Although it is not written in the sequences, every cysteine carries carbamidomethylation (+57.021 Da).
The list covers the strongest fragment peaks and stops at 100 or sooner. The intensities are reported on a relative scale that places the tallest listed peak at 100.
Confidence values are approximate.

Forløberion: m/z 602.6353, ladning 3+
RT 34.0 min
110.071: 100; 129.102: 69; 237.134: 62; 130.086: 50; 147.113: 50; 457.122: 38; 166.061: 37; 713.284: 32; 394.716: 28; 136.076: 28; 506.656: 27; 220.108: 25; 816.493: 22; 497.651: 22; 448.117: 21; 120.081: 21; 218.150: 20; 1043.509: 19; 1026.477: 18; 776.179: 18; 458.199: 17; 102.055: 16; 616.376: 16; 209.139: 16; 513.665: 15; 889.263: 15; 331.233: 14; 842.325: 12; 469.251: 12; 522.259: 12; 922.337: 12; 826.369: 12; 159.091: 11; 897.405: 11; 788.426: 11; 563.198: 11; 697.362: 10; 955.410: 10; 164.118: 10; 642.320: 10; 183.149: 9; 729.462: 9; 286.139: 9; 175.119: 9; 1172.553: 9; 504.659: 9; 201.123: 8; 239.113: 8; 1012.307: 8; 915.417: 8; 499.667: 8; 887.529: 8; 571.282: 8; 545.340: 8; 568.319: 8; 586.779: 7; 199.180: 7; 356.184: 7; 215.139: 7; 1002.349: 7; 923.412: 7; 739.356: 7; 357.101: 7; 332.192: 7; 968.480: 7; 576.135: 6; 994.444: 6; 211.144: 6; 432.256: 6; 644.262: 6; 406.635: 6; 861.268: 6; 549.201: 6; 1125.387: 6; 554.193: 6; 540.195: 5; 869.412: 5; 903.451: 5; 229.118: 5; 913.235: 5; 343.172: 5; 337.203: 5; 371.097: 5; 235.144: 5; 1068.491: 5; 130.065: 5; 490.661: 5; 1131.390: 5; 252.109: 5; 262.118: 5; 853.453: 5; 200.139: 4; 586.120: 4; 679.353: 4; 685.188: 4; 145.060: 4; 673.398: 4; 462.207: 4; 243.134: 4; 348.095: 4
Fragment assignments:
110.07 immonium H
129.10 y(1)-H2O
130.09 y(1)-NH3
147.11 y(1)
136.08 immonium Y
120.08 immonium F
218.15 y(2)
102.06 immonium E
469.25 y(4)
159.09 immonium W
697.36 y(6)
286.14 GVE internal
201.12 y(2)-NH3
568.32 y(5)
739.36 b(5)
332.19 y(3)
968.48 y(9)
903.45 precursor 2+
853.45 y(8)
200.14 y(2)-H2O
679.35 y(6)-H2O
Sequence: KFNWYVDGVEVHNAK [0.99]
PTMs: none | Molecular formula: C84H120N22O23 | Precursor error: -3.1 ppm | Bond coverage: 9 of 14 | Precursor neutral mass: 1804.884 Da | Order taken from the database: K1-Y5, G8-V9

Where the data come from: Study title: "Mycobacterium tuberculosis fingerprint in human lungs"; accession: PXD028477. The study covers Homo sapiens and Mycobacterium tuberculosis H37Rv. Conditions of this sample: material: exhaled breath condensate; extract: total protein, trypsin digest. The protease used was trypsin. Acquisition was done on Q Exactive HF-X.